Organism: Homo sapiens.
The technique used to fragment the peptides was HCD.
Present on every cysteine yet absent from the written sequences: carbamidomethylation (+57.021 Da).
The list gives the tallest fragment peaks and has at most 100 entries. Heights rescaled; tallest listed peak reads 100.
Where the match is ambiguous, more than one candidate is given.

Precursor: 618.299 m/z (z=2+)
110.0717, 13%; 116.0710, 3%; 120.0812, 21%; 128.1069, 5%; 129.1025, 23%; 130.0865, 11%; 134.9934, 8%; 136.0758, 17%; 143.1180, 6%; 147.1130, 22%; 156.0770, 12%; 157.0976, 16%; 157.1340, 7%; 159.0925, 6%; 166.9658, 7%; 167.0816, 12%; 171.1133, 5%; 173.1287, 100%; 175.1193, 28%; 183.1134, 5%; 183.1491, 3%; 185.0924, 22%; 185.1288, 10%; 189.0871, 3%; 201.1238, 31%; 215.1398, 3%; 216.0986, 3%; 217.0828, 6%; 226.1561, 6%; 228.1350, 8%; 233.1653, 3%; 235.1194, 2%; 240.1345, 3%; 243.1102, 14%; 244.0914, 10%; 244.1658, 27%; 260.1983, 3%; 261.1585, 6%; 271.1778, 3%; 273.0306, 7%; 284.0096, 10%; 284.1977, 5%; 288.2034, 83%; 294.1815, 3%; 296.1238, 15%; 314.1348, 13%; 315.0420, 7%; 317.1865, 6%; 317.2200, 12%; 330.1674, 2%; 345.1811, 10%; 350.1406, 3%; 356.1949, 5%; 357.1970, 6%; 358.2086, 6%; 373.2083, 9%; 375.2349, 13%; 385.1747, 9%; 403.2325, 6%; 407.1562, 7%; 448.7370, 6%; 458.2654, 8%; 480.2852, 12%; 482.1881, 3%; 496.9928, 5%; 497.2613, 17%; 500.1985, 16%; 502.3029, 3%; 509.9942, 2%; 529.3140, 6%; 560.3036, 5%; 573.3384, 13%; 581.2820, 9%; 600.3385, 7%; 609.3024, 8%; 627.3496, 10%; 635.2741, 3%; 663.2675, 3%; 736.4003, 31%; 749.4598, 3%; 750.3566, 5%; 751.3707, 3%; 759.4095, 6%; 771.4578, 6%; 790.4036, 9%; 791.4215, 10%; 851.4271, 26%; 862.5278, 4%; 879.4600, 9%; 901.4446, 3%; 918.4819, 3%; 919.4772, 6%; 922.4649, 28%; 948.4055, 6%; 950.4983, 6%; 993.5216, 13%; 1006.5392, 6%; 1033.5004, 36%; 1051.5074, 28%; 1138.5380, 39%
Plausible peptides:
  PSEADYAVDIR, very high
Modifications: none; Calculated monoisotopic mass: 1234.5830 Da; Share of listed intensity explained: 41%; Backbone bonds with an ion: 10 of 10; From protein: UDP-glucose:glycoprotein glucosyltransferase 1 (UGGT1, Q9NYU2); Residues the ladder does not order: none
What each peak is:
288.2034 y2
1138.5380 y10
1033.5004 y9-18
736.4003 y6
922.4649 y8
175.1193 y1
1051.5074 y9
851.4271 y7
185.0924 b2
136.0758 Y immonium
157.0976 a2
500.1985 b5
296.1238 b3-18
573.3384 y5
314.1348 b3
167.0816 b2-18
385.1747 b4
403.2325 y3
217.0828 int. SE
948.4055 b9
143.1180 int. AV-28
171.1133 int. AV
502.3029 y4
271.1778 y2-17
663.2675 b6
189.0871 int. SE-28
482.1881 b5-18